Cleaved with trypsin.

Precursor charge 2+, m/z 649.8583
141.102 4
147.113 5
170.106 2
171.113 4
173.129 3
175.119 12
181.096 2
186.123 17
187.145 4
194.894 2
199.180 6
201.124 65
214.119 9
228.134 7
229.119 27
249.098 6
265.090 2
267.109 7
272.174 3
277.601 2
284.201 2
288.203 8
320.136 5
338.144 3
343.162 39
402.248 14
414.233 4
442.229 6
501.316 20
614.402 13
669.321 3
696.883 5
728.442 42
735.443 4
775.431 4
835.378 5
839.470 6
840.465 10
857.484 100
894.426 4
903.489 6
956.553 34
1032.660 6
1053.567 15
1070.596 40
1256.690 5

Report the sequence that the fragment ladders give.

Taking the precursor at m/z 649.8583 with its charge of 2+, we get a neutral mass of 1297.702 Da.

y-ion ladder, read starting at the C-terminus, from H2O plus a proton (19.018):
y1 175.119: +156.101 = R
y2 288.203: +113.084 = L/I
y3 402.248: +114.045 = N
y4 501.316: +99.068 = V
y5 614.402: +113.086 = L/I
y6 728.442: +114.040 = N
y7 857.484: +129.042 = E
y8 956.553: +99.069 = V
y9 1070.596: +114.043 = N
What is left from the last y ion to MH+: 228.11 = a gap that fits D + L/I, or E + V (order open)

b series, read from the N-terminus, beginning at a proton (1.007):
b2 229.119: +228.112 = a gap that fits D + L/I, or E + V, or M + P (order open)
b3 343.162: +114.043 = N
b4 442.229: +99.067 = V

These singly charged ions give only part of the sequence: (228.112 Da)NVENLVNLR. Read L as L or I.

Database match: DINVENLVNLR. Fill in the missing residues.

228.112 = DI (calculated 228.111)
Peptide mass: 1297.699 Da (calculated).

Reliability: high, 99%
Peak labels: 175.119 (y1), 288.203 (y2), 402.248 (y3), 501.316 (y4), 614.402 (y5), 728.442 (y6), 857.484 (y7), 956.553 (y8), 1070.596 (y9), 229.119 (b2), 343.162 (b3), 442.229 (b4), 839.470 (y7-H2O), 840.465 (y7-NH3), 1053.567 (y9-NH3), 201.124 (a2), 414.233 (a4), 186.123 (int(NV-CO)), 214.119 (int(NV)), 228.134 (int(IN))